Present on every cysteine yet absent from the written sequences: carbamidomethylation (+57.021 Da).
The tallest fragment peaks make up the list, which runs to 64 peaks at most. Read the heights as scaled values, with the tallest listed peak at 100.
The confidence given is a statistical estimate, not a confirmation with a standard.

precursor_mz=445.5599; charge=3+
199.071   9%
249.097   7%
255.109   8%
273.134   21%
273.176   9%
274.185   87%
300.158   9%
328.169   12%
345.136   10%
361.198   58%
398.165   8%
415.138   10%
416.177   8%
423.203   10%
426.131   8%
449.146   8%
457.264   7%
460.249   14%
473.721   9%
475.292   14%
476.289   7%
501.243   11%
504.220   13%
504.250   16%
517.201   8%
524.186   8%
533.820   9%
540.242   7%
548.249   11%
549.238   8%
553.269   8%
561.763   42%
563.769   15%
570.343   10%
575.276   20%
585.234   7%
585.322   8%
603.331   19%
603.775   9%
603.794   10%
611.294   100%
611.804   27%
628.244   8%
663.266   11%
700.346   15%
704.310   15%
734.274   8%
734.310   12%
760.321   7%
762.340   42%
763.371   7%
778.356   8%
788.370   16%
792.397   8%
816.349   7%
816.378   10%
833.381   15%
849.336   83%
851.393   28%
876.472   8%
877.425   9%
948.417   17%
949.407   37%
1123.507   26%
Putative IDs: {"LVDRFEDADVR": "99%"}
Modified residues: none | Elemental formula: C57H91N17O20 | Theoretical neutral mass: 1333.6626 Da | Cleavages seen: 8 of 10 | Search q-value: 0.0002 | Species: Caulobacter vibrioides | Neutral mass: 1333.658 Da
Assigned peaks: y_2 +VR at 274.185, y_4 +AD at 460.249, y_5 +D at 575.276, y_6 +E at 704.310, y_7 +F at 851.393, y_8++ +R at 504.250, y_9++ +D at 561.763, y_10++ +V at 611.294, y_7-H2O at 833.381

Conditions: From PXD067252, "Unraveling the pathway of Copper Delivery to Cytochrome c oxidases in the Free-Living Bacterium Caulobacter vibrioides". Organism of origin: Caulobacter vibrioides NA1000. The sample: strain: NA1000; material: whole cells. The protease used was trypsin. Spectrometer: timsTOF Pro.